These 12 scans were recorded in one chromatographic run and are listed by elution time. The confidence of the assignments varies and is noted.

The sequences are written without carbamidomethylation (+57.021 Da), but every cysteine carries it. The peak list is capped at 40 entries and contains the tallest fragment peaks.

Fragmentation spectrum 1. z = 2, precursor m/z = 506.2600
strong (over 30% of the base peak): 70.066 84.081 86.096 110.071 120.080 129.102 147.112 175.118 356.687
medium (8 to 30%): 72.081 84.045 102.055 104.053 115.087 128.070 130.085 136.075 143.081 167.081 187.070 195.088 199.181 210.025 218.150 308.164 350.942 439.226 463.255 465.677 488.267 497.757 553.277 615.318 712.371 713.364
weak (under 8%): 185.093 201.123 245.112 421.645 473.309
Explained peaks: none made
Shortlist: none found

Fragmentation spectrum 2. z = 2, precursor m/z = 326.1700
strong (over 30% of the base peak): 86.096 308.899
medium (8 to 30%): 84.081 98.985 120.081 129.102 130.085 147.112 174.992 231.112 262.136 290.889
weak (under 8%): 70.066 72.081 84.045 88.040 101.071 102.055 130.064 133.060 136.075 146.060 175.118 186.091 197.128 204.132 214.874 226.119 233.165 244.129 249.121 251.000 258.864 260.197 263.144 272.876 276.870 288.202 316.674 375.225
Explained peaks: none made
Shortlist: no confident match

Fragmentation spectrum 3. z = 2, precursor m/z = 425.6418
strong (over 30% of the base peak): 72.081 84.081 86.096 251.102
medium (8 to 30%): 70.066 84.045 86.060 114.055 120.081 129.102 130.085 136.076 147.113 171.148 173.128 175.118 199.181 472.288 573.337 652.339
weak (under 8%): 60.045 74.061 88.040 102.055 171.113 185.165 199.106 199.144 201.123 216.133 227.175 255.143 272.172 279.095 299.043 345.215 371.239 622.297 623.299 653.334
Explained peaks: none made
Shortlist: not identified

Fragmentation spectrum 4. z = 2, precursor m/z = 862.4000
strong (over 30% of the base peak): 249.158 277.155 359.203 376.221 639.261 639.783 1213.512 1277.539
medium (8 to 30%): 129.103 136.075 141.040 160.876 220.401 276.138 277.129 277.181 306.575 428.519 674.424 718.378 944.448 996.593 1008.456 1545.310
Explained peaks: none made
Shortlist: unidentified

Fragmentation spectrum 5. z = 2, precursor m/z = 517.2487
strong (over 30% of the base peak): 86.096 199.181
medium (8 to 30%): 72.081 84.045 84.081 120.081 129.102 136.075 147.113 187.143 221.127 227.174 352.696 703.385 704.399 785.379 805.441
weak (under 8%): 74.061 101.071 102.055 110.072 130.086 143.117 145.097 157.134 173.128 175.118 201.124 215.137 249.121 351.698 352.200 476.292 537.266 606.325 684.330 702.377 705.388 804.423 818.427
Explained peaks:
ion	m/z
y1 +R	175.118
y5	537.266
y6 +F	684.330
y7 +T	785.379
b2 +TF	249.121
a1	74.061
a2	221.127
Imm-F	120.081
Shortlist:
1) TFTFSTSSR, probability 0.85
Formula: C45H68N12O16
Intensity explained: 17%
Cleavages seen: 4 of 8
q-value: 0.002
Residues the ladder does not order: T1-F2, S5-S8

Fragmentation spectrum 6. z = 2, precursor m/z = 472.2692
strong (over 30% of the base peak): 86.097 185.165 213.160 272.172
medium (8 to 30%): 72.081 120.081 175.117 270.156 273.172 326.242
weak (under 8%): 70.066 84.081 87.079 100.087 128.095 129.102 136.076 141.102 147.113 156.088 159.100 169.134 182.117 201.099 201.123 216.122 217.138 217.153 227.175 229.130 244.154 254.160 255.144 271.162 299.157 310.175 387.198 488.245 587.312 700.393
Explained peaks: none made
Shortlist: unidentified

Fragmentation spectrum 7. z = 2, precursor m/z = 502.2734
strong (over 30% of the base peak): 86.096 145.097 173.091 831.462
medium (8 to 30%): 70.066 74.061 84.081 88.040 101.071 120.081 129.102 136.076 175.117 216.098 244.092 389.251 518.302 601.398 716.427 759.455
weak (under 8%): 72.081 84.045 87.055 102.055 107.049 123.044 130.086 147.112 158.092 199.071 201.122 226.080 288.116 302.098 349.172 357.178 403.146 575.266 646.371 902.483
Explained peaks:
ion	m/z
y1 +K	147.112
y3 +KN	389.251
y4 +E	518.302
y1-H2O	129.102
y1-NH3	130.086
Imm-V	72.081
Imm-E-H2O	84.045
Imm-K-NH3	84.081
Imm-L/I	86.096
Imm-N	87.055
Imm-D	88.040
Imm-E	102.055
Shortlist:
1) VDSAIEKNK, probability 0.55
2) NELQPVFR picked at isotope +1, probability 0.15
More than one peptide fits the precursor and some of the fragments.

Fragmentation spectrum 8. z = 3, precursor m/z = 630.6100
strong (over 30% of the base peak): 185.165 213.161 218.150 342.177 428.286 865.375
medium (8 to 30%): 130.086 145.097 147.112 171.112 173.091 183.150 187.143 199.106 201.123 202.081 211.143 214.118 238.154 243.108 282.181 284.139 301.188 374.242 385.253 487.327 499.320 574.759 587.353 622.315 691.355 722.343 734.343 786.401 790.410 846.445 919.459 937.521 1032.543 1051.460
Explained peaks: none made
Shortlist: unidentified

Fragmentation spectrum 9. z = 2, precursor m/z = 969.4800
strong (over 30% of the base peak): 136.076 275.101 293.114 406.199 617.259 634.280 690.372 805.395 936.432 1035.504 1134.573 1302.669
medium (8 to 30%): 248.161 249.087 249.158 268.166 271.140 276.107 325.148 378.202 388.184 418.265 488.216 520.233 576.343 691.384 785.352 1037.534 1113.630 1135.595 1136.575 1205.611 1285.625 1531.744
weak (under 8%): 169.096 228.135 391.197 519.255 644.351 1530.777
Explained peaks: none made
Shortlist: no confident match

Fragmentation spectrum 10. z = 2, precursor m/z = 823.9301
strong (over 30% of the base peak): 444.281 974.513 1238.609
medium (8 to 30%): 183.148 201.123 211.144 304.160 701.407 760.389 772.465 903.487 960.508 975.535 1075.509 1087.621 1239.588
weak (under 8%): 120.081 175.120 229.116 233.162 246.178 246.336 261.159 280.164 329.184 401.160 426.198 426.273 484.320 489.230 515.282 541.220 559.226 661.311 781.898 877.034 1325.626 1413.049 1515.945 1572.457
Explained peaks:
ion	m/z
y1 +R	175.120
y2 +E	304.160
y5 +EID	661.311
y6 +V	760.389
y8 +TV	960.508
y9 +D	1075.509
y10 +Y	1238.609
Shortlist:
1) VVPLYDTVVEIDER, probability 0.90
Formula: C74H119N17O25
Intensity explained: 23%
Cleavages seen: 7 of 13
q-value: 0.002
Residues the ladder does not order: V1-L4, T7-V8, E10-D12

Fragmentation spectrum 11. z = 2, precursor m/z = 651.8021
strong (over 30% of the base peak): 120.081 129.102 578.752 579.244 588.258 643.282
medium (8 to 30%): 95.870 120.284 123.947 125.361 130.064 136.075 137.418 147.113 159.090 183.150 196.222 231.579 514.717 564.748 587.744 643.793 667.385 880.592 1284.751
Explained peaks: none made
Shortlist: not identified

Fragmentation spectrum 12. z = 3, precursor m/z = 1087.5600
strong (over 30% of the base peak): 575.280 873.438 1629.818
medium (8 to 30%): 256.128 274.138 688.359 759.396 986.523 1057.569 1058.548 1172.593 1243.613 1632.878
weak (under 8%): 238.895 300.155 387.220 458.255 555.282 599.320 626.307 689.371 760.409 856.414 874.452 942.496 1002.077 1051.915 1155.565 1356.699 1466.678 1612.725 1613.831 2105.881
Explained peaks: none made
Shortlist: not identified

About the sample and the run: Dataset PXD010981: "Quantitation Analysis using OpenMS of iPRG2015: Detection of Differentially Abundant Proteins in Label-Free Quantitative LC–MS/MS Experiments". The sample was sourced from Saccharomyces cerevisiae. Benchmark study testing how statistical analysis affects the detection of differentially abundant proteins in label-free LC-MS/MS. Four samples with a constant yeast tryptic digest background were spiked with six proteins at different known amounts, and each sample was analysed in three acquisitions. This project holds the OpenMS analysis exported to mzTab. Proteins were subjected to digestion with trypsin. Spectra were recorded on Q Exactive using HCD fragmentation.